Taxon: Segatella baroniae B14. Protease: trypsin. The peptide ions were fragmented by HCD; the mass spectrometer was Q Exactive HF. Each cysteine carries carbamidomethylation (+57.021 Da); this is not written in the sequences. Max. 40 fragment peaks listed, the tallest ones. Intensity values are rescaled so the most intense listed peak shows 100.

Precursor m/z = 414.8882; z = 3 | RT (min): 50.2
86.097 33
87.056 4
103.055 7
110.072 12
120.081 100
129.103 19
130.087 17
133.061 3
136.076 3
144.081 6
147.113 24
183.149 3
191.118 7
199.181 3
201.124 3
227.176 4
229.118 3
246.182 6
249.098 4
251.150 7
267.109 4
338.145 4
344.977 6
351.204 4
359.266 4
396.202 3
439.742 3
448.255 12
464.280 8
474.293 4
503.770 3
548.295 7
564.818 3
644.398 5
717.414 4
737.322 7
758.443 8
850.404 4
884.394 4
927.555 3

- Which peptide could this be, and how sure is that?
  FAEHNGLDLVK
Est. probability: 0.99

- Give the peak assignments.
  y1: 147.113
y2: 246.182
y3: 359.266
y4: 474.293
y6: 644.398
y7: 758.443
y8++: 448.255
y10++: 548.295
b8: 884.394
y1-H2O: 129.103
y1-NH3: 130.087
y8-NH3++: 439.742
y9-H2O++: 503.770
a2: 191.118
internal-LD-CO: 201.124
internal-LD: 229.118
internal-EH-H2O: 249.098
internal-EH: 267.109
internal-AEH: 338.145
Imm-L/I: 86.097
Imm-N: 87.056
Imm-H: 110.072
Imm-F: 120.081

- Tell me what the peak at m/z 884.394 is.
  For m/z 884.394, the assignment is b8: the first 8 residues (FAEHNGLD), charge 1+.

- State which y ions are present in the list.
  y1, y2, y3, y4, y6, y7, y8 and y10.

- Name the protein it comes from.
  Isoleucine--tRNA ligase (ileS, D8DWL1), residues 5 to 15.

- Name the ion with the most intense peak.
  It is Imm-F at m/z 120.081: the immonium ion of phenylalanine.